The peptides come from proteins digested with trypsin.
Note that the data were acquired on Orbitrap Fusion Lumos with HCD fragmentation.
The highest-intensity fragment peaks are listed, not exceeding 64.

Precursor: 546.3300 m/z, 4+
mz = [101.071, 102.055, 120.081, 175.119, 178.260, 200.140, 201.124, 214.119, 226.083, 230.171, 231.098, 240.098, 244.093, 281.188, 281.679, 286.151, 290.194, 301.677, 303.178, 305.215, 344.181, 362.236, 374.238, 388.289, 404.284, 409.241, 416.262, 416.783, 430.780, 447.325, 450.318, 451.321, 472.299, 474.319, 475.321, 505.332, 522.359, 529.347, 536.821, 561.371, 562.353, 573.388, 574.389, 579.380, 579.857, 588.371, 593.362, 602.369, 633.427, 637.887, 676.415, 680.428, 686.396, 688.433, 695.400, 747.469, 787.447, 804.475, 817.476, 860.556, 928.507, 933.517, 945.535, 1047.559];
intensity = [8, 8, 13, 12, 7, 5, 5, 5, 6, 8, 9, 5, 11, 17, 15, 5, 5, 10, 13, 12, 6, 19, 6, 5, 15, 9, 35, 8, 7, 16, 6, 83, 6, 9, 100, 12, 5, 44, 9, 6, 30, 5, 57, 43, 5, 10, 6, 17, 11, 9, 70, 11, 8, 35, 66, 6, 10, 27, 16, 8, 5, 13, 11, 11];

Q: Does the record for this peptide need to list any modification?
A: Yes, the peptide has a TMTpro tag on K3 and a TMTpro tag on K14.

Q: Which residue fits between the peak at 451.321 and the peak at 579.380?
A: A difference of 128.059 is observed; it matches glutamine (Q), residue mass 128.059.

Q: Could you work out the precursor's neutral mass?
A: 2181.291 Da, where the mass equals 4 times (m/z − 1.00728).

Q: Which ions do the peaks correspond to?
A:
y1: 451.321
y2: 579.380
y2²⁺: 290.194
y3: 680.428
b2: 201.124
b3: 633.427
b4: 747.469
b4²⁺: 374.238
b5: 860.556
b5²⁺: 430.780
b8²⁺: 602.369
b9²⁺: 637.887
b10²⁺: 695.400
y2-H2O: 561.371
y2-NH3: 562.353
y2-NH3²⁺: 281.679
b6-H2O²⁺: 472.299
b7-H2O²⁺: 536.821
b8-H2O²⁺: 593.362
b10-H2O²⁺: 686.396
internal-ITE: 344.181
imm. Q: 101.071
imm. E: 102.055
intact tag: 305.215

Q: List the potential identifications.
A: {"VTK(tmtpro)NITEIADLTQK(tmtpro)": "99%"}

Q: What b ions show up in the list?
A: b2, b3, b4, b5, b8, b9 and b10.

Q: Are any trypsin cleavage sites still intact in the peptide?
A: 1 in total, after K3.